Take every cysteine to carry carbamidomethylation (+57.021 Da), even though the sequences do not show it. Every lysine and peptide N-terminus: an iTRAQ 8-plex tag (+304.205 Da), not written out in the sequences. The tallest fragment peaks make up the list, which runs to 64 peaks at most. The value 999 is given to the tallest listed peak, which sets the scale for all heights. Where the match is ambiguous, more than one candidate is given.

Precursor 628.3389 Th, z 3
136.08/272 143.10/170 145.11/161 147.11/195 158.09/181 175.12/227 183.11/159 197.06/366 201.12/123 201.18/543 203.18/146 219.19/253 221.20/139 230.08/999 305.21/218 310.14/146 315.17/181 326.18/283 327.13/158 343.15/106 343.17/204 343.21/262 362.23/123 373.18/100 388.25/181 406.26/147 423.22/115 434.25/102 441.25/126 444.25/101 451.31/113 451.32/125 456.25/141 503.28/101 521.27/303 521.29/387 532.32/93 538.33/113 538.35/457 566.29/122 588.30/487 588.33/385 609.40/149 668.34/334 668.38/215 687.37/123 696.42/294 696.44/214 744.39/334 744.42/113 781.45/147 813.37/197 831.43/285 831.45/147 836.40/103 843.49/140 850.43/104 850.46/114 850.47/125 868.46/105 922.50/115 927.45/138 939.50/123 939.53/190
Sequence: TN[+0.9840]FLSALSGVGSTPAR
Confidence in the match: near certain, 99%
Mods: deamidation on N2 | Monoisotopic mass: 1882.0103 Da | Error: -8.2 ppm | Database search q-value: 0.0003 | Source protein: Pectin acetylesterase (Ahy_A01g003776, A0A445ETU5) | Organism: Arachis hypogaea | Neutral mass: 1881.995 Da | Order not fixed by the main ion series: G11-S12, P14-A15
Assigned peaks:
y1: 175.12
y3: 343.21
y4: 444.25
y6: 588.30
y7: 687.37
y8: 744.39
y9: 831.43
b1: 406.26
b2: 521.29
b3: 668.34
b4: 781.45
b5: 868.46
b6: 939.50
y1-NH3: 158.09
y3-NH3: 326.18
b2-H2O: 503.28
b5-H2O: 850.46
b6-NH3: 922.50
cleaved tag: 305.21

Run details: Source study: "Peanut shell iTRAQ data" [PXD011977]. Organism of origin: Arachis hypogaea. Sample details: run type: fraction series; material: shell; extract: high-pH reversed-phase peptide fraction; itraq channels: mixed treatment conditions. Cleaved with trypsin. Recorded on TripleTOF 5600.